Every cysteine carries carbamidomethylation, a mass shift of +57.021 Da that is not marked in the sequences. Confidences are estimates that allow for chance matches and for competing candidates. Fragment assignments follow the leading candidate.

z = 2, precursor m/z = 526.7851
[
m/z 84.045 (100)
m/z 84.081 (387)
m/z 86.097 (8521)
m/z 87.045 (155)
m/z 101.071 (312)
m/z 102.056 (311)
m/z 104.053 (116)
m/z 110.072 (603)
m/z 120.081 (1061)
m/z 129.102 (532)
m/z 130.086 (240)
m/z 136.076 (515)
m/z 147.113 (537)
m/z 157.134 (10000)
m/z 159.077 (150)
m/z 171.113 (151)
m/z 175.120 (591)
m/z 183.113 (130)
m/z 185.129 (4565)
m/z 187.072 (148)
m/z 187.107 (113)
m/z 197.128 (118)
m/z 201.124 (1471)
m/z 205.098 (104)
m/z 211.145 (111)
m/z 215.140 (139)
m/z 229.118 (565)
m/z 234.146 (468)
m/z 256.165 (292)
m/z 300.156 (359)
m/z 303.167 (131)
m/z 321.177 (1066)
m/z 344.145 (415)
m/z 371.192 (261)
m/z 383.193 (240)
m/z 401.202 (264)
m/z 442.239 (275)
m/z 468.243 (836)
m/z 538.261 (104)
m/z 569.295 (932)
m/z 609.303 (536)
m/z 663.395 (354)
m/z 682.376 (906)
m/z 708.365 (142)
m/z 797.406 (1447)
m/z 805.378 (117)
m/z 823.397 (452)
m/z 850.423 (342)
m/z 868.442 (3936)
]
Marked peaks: y1 147.113, y2 234.146, y3 321.177, y4 468.243, y5 569.295, y6 682.376, y7 797.406, y8 868.442, b2 185.129, b3 256.165, b4 371.192, y1-H2O 129.102, y1-NH3 130.086, y3-H2O 303.167, y8-H2O 850.423, a2 157.134, int. AD-CO 159.077, int. AD 187.072, int. LT-H2O 197.128, int. DL-CO 201.124, int. LT 215.140, int. DL 229.118, int. LAD 300.156, int. ADLT 401.202, Imm-K-NH3 84.081, Imm-L/I 86.097, Imm-F 120.081
Likeliest peptide: ALADLTFSSK [0.99]
Modified residues: none
Calculated mass: 1051.5550 Da
Mass error: +0.6 ppm
Matched intensity: 87%
Bonds covered: 8 of 9
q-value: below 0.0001
Protein's organism: Paracoccus denitrificans
Precursor neutral mass: 1051.556 Da
Order taken from the database: A1-L2

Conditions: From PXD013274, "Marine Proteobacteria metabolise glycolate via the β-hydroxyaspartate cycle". Sample origin: Paracoccus denitrificans PD1222. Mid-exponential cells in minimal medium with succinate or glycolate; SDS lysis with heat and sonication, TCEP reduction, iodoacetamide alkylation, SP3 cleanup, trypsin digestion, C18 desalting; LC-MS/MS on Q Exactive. Sample details: strain: PD1222; material: cells; time: mid-exponential phase; extract: SDS lysate, tryptic peptides (SP3). Peptides were generated by digestion with trypsin. Instrument: Q Exactive.